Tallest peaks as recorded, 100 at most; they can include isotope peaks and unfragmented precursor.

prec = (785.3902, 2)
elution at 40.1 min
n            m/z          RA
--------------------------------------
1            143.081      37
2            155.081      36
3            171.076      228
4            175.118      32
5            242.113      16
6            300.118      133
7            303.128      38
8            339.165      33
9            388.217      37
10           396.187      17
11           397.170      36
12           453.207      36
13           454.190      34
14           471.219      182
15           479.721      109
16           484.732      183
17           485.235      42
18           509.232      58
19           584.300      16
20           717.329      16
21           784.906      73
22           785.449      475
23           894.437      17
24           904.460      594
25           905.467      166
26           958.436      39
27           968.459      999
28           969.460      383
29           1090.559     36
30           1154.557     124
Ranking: {"STGGISVPGPM(+15.99)GPSGPR": 0.20, "STGGISVP(+15.99)GPMGPSGPR": 0.05, "STGGISVPGPMGP(+15.99)SGPR": 0.05, "STGGISVPGPMGPSGP(+15.99)R": 0.05}
The peaks do not settle the modification site.
Labelled peaks under the best match:
ion	m/z
PG internal	155.081
b2-H2O	171.076
y1	175.118
GPS internal	242.113
b4	303.128
PSGP internal	339.165
y10++	484.732
y10++ 13C	485.235
b7-H2O	584.300
y7	717.329
y10-CH4SO	904.460
y10-CH4SO 13C	905.467
y10	968.459
y10 13C	969.460
y12-CH4SO	1090.559

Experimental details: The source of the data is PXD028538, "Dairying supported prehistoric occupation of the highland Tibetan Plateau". Species of origin: Homo sapiens. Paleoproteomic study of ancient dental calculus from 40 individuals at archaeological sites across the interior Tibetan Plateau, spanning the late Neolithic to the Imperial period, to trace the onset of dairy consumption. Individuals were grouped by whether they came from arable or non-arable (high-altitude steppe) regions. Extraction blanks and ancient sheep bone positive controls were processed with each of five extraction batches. Conditions of this sample: extract: SP3 protein extraction, tryptic peptides. Proteolytic enzyme: trypsin. Which instrument? Q Exactive.